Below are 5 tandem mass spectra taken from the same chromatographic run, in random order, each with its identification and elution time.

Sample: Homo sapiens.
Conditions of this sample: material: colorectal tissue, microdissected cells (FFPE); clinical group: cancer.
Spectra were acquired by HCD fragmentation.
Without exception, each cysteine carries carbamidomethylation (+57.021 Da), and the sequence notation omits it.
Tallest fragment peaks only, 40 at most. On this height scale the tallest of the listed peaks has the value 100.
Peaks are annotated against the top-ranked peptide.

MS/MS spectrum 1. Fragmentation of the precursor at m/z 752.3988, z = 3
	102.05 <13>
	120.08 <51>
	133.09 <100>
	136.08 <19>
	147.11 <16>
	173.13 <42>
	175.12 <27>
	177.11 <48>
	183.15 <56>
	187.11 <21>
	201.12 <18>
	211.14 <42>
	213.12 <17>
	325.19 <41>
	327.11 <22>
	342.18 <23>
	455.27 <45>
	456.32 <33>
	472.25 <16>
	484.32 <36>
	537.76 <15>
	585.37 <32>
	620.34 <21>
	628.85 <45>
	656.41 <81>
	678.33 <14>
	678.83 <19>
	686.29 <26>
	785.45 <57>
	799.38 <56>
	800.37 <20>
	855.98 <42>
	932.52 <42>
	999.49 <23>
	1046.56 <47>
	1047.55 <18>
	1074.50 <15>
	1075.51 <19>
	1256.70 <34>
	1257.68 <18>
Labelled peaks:
- 175.12: y1
- 484.32: y4
- 585.37: y5
- 656.41: y6
- 785.45: y7
- 932.52: y8
- 1046.56: y9
- 1256.70: y11
- 628.85: y11²⁺
- 855.98: y15²⁺
- 201.12: b2
- 999.49: b9
- 620.34: y11-NH3²⁺
- 173.13: a2
- 183.15: internal-LP-CO
- 211.14: internal-LP
- 325.19: internal-PLN
- 342.18: internal-PPF
- 455.27: internal-PPFI
- 472.25: internal-PLNF
- 686.29: internal-PSCPPF
- 102.05: imm. E
- 120.08: imm. F
Interpretation: SLPSCPPFIPLNFEATPIVR (confidence 0.99)
Recorded at 210.2 min

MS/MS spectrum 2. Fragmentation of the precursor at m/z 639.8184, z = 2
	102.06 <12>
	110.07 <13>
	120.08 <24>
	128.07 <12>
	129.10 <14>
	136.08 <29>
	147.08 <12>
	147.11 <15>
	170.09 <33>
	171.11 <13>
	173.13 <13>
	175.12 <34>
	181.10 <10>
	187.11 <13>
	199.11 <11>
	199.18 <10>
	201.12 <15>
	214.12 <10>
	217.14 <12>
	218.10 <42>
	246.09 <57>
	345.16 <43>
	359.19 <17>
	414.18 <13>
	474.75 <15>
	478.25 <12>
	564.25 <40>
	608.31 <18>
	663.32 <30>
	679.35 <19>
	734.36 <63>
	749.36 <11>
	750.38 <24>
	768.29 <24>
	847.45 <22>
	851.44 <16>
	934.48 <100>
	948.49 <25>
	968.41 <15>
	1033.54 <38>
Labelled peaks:
- 175.12: y1
- 564.25: y5
- 663.32: y6
- 734.36: y7
- 847.45: y8
- 934.48: y9
- 1033.54: y10
- 246.09: b2
- 345.16: b3
- 414.18: b4-H2O
- 218.10: a2
- 171.11: internal-AV
- 173.13: internal-SI-CO
- 187.11: internal-VS
- 201.12: internal-SI
Interpretation: NMVSIAVGCATR (confidence 0.99)
Recorded at 108.6 min

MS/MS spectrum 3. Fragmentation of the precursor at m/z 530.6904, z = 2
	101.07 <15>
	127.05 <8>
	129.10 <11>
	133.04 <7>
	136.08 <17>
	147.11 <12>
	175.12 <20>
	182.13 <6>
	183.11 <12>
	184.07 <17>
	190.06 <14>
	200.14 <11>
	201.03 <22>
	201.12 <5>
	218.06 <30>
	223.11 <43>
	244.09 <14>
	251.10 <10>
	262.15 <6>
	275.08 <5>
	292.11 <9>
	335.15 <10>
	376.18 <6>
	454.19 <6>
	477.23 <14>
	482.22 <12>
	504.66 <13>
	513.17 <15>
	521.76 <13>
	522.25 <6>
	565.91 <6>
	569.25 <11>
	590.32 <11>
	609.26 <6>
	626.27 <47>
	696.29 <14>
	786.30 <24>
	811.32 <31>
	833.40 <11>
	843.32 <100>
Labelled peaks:
- 175.12: y1
- 335.15: y2
- 482.22: y3
- 569.25: y4
- 626.27: y5
- 786.30: y6
- 843.32: y7
- 218.06: b2
- 275.08: b3
- 190.06: a2
- 133.04: imm. C(cam)
Interpretation: GCGCGSFCR (confidence 0.99)
Recorded at 35.3 min

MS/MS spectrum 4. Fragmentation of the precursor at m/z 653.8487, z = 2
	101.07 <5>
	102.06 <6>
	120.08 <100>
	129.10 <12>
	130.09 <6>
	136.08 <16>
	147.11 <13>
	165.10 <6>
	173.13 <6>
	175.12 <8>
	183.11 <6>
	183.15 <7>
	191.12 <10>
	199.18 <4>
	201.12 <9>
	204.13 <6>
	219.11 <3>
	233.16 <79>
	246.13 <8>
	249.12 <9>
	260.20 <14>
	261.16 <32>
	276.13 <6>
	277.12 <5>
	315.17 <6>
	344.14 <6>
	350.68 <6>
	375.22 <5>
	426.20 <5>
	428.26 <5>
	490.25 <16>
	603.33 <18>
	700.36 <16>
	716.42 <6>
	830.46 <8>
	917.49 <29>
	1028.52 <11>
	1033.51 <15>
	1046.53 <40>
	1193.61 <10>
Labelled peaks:
- 147.11: y1
- 260.20: y2
- 375.22: y3
- 490.25: y4
- 603.33: y5
- 716.42: y6
- 830.46: y7
- 917.49: y8
- 1046.53: y9
- 1193.61: y10
- 261.16: b2
- 129.10: y1-H2O
- 130.09: y1-NH3
- 1028.52: y9-H2O
- 233.16: a2
- 249.12: internal-FE-CO
- 277.12: internal-FE
- 315.17: internal-SNL
- 344.14: internal-LDD
- 102.06: imm. E
- 120.08: imm. F
Interpretation: LFESNLLDDLK (confidence 0.99)
Recorded at 179.5 min

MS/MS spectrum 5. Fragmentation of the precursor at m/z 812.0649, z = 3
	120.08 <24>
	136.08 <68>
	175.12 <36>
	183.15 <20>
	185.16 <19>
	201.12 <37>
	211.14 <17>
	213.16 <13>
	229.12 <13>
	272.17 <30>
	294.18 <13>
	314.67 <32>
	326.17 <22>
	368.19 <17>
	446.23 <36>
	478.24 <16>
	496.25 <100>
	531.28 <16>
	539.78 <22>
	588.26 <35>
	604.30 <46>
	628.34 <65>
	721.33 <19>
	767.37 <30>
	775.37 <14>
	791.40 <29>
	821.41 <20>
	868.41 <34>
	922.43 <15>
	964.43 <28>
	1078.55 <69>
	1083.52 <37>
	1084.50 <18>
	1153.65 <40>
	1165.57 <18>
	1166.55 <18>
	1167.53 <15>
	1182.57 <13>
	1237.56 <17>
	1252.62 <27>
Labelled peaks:
- 175.12: y1
- 446.23: y4
- 604.30: y6
- 767.37: y7
- 868.41: y8
- 1078.55: y10
- 539.78: y10²⁺
- 1252.62: y12
- 496.25: b5
- 821.41: b8
- 1083.52: b10
- 1182.57: b11
- 478.24: b5-H2O
- 183.15: internal-IP-CO
- 201.12: internal-LD-CO
- 211.14: internal-IP
- 229.12: internal-LD
- 326.17: internal-PLD
- 588.26: internal-PLDFD
- 120.08: imm. F
- 136.08: imm. Y
Interpretation: HSSAIPLDFDVSSPLTYGTPSSR (confidence 0.99)
Recorded at 182.6 min